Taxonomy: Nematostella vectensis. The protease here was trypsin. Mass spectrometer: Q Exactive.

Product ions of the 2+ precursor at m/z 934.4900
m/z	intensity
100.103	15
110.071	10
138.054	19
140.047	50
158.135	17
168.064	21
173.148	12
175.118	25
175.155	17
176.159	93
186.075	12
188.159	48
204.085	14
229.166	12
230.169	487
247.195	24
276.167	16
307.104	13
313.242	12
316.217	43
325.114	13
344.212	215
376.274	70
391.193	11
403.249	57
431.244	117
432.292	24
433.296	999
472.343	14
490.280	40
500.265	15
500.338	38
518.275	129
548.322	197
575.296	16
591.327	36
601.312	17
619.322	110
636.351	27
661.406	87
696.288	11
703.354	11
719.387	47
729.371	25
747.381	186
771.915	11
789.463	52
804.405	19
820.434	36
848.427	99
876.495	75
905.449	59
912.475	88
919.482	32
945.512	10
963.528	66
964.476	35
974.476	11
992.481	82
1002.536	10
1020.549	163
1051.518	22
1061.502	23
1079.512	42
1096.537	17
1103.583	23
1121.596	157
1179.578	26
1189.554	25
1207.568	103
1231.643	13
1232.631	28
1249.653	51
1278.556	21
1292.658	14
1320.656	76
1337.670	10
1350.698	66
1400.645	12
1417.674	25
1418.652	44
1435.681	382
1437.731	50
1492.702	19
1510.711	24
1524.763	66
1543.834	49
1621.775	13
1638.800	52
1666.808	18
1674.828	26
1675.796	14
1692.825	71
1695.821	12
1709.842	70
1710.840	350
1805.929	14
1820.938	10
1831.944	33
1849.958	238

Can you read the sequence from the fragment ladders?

With a charge of 2+, the precursor at m/z 934.4900 amounts to 1866.965 Da as a neutral molecule.

The y series goes from the C-terminus, and its starting value is water plus a proton (19.018):
y1 376.274: +357.256 = K(+229.16)
y2 433.296: +57.022 = G
y3 548.322: +115.026 = D
y4 661.406: +113.084 = L/I
y5 789.463: +128.057 = Q
y6 876.495: +87.032 = S
y7 963.528: +87.033 = S
y8 1020.549: +57.021 = G
y9 1121.596: +101.047 = T
y10 1249.653: +128.057 = Q
y11 1350.698: +101.045 = T
y12 1437.731: +87.033 = S
y13 1524.763: +87.032 = S
Gap from the last y ion to MH+: 343.21 = N with the terminal +229.16

In the b series, reading runs from the N-terminus and begins at a proton (1.007):
b1 344.212: +343.205 = N with the terminal +229.16
b2 431.244: +87.032 = S
b3 518.275: +87.031 = S
b4 619.322: +101.047 = T
b5 747.381: +128.059 = Q
b6 848.427: +101.046 = T
b7 905.449: +57.022 = G
b8 992.481: +87.032 = S
b9 1079.512: +87.031 = S
b10 1207.568: +128.056 = Q
b11 1320.656: +113.088 = L/I
b12 1435.681: +115.025 = D
b13 1492.702: +57.021 = G
Beyond the last b ion, up to the whole peptide (MH+, less water): 357.26 = K(+229.16)

Spectrum assigned to (tmt)-NSSTQTGSSQIDGK(tmt) (calc. 1866.969 Da). Note that the steps do not separate L from I.

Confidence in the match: confident, 99%
Fragment ions: 230.169 is intact tag, 316.217 is a1, 344.212 is b1, 376.274 is y1, 403.249 is a2, 431.244 is b2, 433.296 is y2, 490.280 is a3, 500.265 is b3-H2O, 518.275 is b3, 548.322 is y3, 591.327 is a4, 601.312 is b4-H2O, 619.322 is b4, 661.406 is y4, 719.387 is a5, 729.371 is b5-H2O, 747.381 is b5, 789.463 is y5, 820.434 is a6, 848.427 is b6, 876.495 is y6, 905.449 is b7, 945.512 is y7-H2O, 963.528 is y7, 974.476 is b8-H2O, 992.481 is b8, 1002.536 is y8-H2O, 1020.549 is y8, 1051.518 is a9, 1061.502 is b9-H2O, 1079.512 is b9, 1103.583 is y9-H2O, 1121.596 is y9, 1179.578 is a10, 1189.554 is b10-H2O, 1207.568 is b10, 1231.643 is y10-H2O, 1232.631 is y10-NH3, 1249.653 is y10, 1292.658 is a11, 1320.656 is b11, 1350.698 is y11, 1417.674 is b12-H2O, 1418.652 is b12-NH3, 1435.681 is b12, 1437.731 is y12, 1492.702 is b13, 1524.763 is y13